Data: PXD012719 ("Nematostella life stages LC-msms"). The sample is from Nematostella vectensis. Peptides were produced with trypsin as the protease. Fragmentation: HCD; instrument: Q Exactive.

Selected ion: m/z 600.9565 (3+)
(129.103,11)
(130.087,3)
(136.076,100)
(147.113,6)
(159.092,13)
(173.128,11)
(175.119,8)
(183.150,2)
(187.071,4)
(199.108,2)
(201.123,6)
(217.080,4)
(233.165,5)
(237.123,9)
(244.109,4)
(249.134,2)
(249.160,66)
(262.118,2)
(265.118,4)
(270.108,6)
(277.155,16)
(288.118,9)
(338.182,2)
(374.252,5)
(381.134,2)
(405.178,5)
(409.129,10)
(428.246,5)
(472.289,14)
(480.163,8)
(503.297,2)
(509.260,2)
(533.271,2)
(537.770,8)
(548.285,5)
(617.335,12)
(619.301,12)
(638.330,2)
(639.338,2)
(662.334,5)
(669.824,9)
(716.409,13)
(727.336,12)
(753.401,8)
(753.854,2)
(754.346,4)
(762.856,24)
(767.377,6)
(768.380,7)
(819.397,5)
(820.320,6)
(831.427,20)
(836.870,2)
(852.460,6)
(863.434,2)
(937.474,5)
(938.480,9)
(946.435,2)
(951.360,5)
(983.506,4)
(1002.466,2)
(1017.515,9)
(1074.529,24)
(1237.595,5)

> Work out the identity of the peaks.
ion	m/z
y1	147.113
y3	374.252
y4	503.297
y5	617.335
y6	716.409
y7	831.427
y8	1017.515
y8(2+)	509.260
y9	1074.529
y9(2+)	537.770
y10	1237.595
y10(2+)	619.301
y11(2+)	669.824
y13(2+)	762.856
y14(2+)	819.397
b2	277.155
b6	727.336
y1-H2O	129.103
y1-NH3	130.087
y13-H2O(2+)	753.854
y13-NH3(2+)	754.346
a2	249.160
int AD	187.071
int DT	217.080
int TY-CO	237.123
int GW	244.109
int TY	265.118
int ADT-H2O	270.108
int ADT	288.118
immonium Y	136.076
immonium W	159.092

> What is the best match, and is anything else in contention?
YLADTYGWDVNEARK
P(correct): 0.99

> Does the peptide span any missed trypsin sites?
Yes, 1; the enzyme did not cut after R14.